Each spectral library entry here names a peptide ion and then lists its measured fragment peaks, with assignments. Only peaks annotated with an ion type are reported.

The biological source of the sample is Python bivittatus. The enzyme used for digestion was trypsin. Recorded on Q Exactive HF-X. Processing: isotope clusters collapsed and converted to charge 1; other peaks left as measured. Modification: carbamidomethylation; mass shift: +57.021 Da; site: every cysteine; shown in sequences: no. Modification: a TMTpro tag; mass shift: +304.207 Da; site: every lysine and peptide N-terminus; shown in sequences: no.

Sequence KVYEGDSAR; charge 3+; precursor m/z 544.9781
158.092 11 y1-NH3
175.119 50 y1
305.214 12 intact tag
333.188 78 y3
505.237 24 y5
797.342 14 y7
896.410 16 y8
999.649 9 b3
1300.740 31 b6
1632.917 100 parent
Confidence in the match: 0.99

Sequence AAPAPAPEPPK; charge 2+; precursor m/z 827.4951
169.097 4 internal-AP
227.103 4 internal-PE
305.214 7 intact tag
324.155 2 internal-PEP
337.187 4 internal-APAP
348.257 6 a1
376.251 34 b1
395.192 6 internal-PAPE
419.294 5 a2
447.289 48 b2
451.320 21 y1
544.342 4 b3
548.373 13 y2
563.283 3 internal-PAPAPE
587.384 9 a4
615.379 32 b4
627.414 2 y3-H2O
645.425 100 y3
755.474 4 a6
756.458 3 y4-H2O
783.469 18 b6
871.521 27 y5
942.558 4 y6
981.569 3 a8
1009.564 15 b8
1039.611 20 y7
1110.646 3 y8
1207.701 12 y9
1278.738 5 y10
1653.981 25 parent
Confidence in the match: 0.99